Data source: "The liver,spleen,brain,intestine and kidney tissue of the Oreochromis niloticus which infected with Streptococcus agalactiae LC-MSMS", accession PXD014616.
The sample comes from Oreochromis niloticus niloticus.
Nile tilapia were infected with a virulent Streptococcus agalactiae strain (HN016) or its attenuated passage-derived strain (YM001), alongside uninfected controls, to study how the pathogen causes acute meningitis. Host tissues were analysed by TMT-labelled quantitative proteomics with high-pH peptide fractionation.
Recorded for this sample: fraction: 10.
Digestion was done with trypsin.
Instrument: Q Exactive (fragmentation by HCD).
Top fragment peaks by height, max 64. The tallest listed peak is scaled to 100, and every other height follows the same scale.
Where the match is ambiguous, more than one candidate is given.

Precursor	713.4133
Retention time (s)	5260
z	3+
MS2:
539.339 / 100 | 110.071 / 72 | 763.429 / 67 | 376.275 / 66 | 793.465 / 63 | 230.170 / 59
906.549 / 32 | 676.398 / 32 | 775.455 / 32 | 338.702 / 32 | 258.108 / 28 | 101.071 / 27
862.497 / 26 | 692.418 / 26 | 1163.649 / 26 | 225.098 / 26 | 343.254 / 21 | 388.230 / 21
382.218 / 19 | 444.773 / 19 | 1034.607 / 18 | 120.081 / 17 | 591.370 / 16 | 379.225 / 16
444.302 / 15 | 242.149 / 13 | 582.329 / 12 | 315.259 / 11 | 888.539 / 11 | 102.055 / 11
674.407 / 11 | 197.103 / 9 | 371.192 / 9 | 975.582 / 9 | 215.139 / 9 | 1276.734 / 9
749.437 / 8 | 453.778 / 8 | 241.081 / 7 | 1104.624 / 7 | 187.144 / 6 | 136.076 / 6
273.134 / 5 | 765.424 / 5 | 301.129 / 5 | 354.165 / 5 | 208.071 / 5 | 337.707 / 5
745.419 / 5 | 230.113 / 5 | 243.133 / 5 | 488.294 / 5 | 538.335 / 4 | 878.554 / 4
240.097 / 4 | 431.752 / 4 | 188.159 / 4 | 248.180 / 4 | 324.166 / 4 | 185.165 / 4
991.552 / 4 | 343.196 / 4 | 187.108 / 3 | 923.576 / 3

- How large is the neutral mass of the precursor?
  (m/z − 1.00728) × 3 = 2137.218 Da.

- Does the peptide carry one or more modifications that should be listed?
  Reportable modification: yes; a TMT 6/10/11-plex tag on the N-terminus and a TMT 6/10/11-plex tag on K14.

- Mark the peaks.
  y1 376.275
y2 539.339
y3 676.398
y3 2+ 338.702
y4 763.429
y4 2+ 382.218
y5 862.497
y5 2+ 431.752
y6 975.582
y6 2+ 488.294
y7 1104.624
b1 343.254
b2 444.302
b3 591.370
b4 692.418
b5 793.465
b6 906.549
b7 1034.607
b8 1163.649
b9 1276.734
y4-H2O 745.419
y11-H2O 2+ 765.424
b4-H2O 674.407
b5-H2O 775.455
b6-H2O 888.539
a1 315.259
a6 878.554
int. VS 187.108
int. TL-CO 187.144
int. SH-CO 197.103
int. TL 215.139
int. SH 225.098
int. QE-CO 230.113
int. QE-H2O 240.097
int. LQ 242.149
int. EL 243.133
int. QE 258.108
int. HY-CO 273.134
int. HY 301.129
int. VSH 324.166
int. TLQ 343.196
int. LQE 371.192
imm Q 101.071
imm E 102.055
imm H 110.071
imm F 120.081
imm Y 136.076
tag ion 230.170

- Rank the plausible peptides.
  (tmt)-ITFTTLQELVSHYK(tmt) [confident]

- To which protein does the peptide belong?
  Tyrosine-protein kinase (HCK, A0A669DUZ5), residues 242 to 255.

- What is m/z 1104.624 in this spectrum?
  Identity of m/z 1104.624: y7 - the last 7 residues (ELVSHYK), charge 1+.

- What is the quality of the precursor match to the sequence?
  Computed m/z 713.4136, giving -0.4 ppm error.